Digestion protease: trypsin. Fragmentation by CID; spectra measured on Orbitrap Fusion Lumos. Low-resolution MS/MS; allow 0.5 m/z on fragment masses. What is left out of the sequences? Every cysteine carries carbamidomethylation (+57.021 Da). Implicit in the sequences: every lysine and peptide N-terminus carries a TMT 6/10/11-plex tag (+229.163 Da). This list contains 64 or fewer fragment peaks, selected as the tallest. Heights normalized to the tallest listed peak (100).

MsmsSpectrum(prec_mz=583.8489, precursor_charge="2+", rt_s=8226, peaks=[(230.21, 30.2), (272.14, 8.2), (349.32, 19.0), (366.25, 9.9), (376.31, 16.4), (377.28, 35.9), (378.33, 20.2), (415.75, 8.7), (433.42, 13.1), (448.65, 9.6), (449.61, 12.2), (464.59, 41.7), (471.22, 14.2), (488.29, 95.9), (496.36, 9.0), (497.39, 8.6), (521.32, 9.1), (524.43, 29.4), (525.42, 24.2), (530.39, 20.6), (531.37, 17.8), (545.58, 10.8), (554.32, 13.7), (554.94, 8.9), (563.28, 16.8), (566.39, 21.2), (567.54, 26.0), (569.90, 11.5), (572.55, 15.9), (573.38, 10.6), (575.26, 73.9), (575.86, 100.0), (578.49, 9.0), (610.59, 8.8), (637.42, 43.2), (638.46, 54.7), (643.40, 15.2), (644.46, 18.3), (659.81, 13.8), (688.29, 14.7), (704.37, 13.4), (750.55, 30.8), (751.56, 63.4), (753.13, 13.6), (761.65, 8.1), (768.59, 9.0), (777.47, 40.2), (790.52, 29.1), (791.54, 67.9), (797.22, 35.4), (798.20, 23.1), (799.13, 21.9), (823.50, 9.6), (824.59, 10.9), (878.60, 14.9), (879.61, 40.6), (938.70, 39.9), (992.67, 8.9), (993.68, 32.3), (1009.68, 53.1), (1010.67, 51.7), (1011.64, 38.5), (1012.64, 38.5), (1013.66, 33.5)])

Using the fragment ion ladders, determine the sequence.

Neutral precursor mass: 1165.683 Da, from m/z 583.8489 at charge 2+.

y fragments, read from the C-terminus, starting with one water and one proton (19.018):
y? 530.39: +511.37 = a gap, left open
y? 643.40: +113.01 = L/I
y? 790.52: +147.12 = F
Mass difference, last y ion to MH+: 376.17 = F with the terminal +229.16

b series, N-terminal end first, starting from the mass of a proton (1.007):
b1 377.28: +376.27 = F with the terminal +229.16
b2 524.43: +147.15 = F
b3 637.42: +112.99 = L/I
b4 750.55: +113.13 = L/I
b5 878.60: +128.05 = Q
b6 992.67: +114.07 = N
Whole peptide (MH+, less water) minus the last b ion: 156.01 = R

Sequence matched: FFILQNR (theoretical mass 1165.681 Da). Note that the steps do not separate L from I.

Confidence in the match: 99%
Fragment matches:
ion	m/z
precursor-H2O^2	575.26
b3	637.42
b1	377.28
b4	750.55
b2	524.43
y6	790.52
y4	530.39
a1	349.32
y5	643.40
b5	878.60
a2	496.36
b6	992.67
y2-NH3	272.14